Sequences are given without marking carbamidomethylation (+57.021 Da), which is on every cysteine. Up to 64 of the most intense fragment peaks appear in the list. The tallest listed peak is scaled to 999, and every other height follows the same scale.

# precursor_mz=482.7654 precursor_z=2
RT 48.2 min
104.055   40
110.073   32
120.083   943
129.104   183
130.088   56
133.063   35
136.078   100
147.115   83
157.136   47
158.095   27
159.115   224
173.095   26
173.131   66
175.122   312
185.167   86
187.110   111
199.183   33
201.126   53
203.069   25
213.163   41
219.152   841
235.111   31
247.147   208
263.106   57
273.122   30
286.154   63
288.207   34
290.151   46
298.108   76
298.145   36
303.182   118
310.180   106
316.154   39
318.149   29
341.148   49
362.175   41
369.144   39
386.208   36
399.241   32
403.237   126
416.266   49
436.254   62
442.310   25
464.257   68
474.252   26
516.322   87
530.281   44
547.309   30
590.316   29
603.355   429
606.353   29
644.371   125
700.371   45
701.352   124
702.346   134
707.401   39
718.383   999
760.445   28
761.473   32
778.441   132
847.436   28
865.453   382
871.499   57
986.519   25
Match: VFDSLLDR, probability 99%
Modifications: none
Elemental formula: C43H69N11O14
Matched intensity: 66%
Bond coverage: 7 of 7
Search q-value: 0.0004
Order taken from the database: none
Ion assignments:
120.083: imm F
158.095: y1-17
173.131: int SL-28
175.122: y1
201.126: int SL
203.069: int DS
219.152: a2
235.111: int FD-28
247.147: b2
263.106: int FD
273.122: y2-17
290.151: y2
298.145: int DSL-18
316.154: int DSL
362.175: b3
386.208: y3-17
403.237: y3
474.252: p-17(2+)
516.322: y4
603.355: y5
700.371: y6-18
701.352: y6-17
718.383: y6
847.436: y7-18
865.453: y7

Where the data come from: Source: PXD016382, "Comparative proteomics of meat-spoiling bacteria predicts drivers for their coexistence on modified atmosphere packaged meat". Sample details: material: bacterial cells; medium: meat simulation medium; time: exponential growth phase. The peptides result from digestion with trypsin. Peptides were fragmented with HCD and the spectra were recorded on Q Exactive HF-X.